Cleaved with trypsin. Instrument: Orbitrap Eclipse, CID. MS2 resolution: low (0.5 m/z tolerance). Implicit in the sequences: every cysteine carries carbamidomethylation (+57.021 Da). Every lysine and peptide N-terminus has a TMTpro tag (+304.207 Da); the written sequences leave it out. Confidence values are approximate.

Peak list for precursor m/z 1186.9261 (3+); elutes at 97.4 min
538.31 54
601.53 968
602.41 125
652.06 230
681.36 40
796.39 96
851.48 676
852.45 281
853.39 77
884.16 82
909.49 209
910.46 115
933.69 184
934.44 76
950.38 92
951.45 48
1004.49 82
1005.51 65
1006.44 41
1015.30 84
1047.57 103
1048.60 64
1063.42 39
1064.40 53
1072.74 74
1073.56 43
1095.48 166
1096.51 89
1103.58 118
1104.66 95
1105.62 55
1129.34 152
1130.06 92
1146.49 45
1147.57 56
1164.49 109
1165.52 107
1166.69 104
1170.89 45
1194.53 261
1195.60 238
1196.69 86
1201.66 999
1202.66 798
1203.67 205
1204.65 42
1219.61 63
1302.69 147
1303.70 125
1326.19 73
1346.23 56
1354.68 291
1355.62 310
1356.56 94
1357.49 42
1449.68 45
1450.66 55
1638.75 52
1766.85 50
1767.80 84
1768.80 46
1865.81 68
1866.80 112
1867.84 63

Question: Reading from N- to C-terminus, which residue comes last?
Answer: K, lysine.

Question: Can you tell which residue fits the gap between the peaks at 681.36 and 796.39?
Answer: The two peaks differ by 115.03; this matches aspartate (D), residue mass 115.03.

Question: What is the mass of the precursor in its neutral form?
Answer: 3557.756 Da [(m/z − 1.00728) × 3].

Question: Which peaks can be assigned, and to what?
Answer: y2 +SK at 538.31; y5 +PSE at 851.48; y6 +V at 950.38; y7 +P at 1047.57; y9 +PG at 1201.66; y9^2+ at 601.53; y10 +T at 1302.69; y10^2+ at 652.06; b3 +DNF at 681.36; b4 +D at 796.39; b5 +I at 909.49; b7 +GE at 1095.48; b8 +V at 1194.53; b12 at 1766.85; b13 +V at 1865.81; b13^2+ at 933.69; b14^2+ +Y at 1015.30; b15^2+ +D at 1072.74; b16^2+ +L at 1129.34; b15-18^2+ at 1063.42; b9 or b21^2+ at 1354.68; y5 isotope at 852.45; b5 isotope at 910.46; y6 isotope at 951.45; y7 isotope at 1048.60; b7 isotope at 1096.51; b8 isotope at 1195.60; y9 isotope at 1202.66; y10 isotope at 1303.70

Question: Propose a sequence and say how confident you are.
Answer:
1. DNFDIGEVCPWEVYDLTPGPVPSESK (99%)

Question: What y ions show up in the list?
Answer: y2, y5, y6, y7, y9 and y10.